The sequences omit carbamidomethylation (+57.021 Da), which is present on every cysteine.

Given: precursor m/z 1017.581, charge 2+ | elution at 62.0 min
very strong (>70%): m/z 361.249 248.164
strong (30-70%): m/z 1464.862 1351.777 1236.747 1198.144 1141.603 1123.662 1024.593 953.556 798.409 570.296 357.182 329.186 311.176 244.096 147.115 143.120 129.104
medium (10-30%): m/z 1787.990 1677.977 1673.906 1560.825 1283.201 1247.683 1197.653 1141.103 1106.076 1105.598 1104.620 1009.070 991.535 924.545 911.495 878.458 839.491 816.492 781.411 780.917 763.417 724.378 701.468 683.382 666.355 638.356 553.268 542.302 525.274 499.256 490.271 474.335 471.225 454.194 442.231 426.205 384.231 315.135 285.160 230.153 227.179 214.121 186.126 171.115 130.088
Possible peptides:
  ADGINVLDIVAHDNLIITK - near certain, 99%
Matched intensity: 73%
Protein's organism: Brochothrix thermosphacta
Observed mass: 2033.147 Da
Matched peaks:
129.104,y1-H2O
130.088,y1-NH3
143.120,int. GI-CO
147.115,y1
171.115,int. GI
186.126,int. NV-CO
214.121,int. NV
227.179,int. LI
230.153,y2-H2O
244.096,b3
248.164,y2
285.160,int. GIN
329.186,a4
357.182,b4
361.249,y3
384.231,int. GINV
471.225,b5
474.335,y4
542.302,a6
553.268,b6-NH3
570.296,b6
666.355,b7-NH3
683.382,b7
701.468,y6
724.378,b14++
780.917,b15++
798.409,b8
816.492,y7
839.491,y15++
911.495,b9
924.545,y17++
953.556,y8
1009.070,precursor-NH3++
1024.593,y9
1123.662,y10
1236.747,y11
1351.777,y12
1464.862,y13
1560.825,b15
1673.906,b16
1677.977,y15

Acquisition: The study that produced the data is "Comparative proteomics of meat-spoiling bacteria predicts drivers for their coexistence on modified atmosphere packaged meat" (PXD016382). Experimental condition: material: bacterial cells; medium: meat simulation medium; time: exponential growth phase. The protease here was trypsin. Note that the data were acquired on Q Exactive HF-X with HCD fragmentation.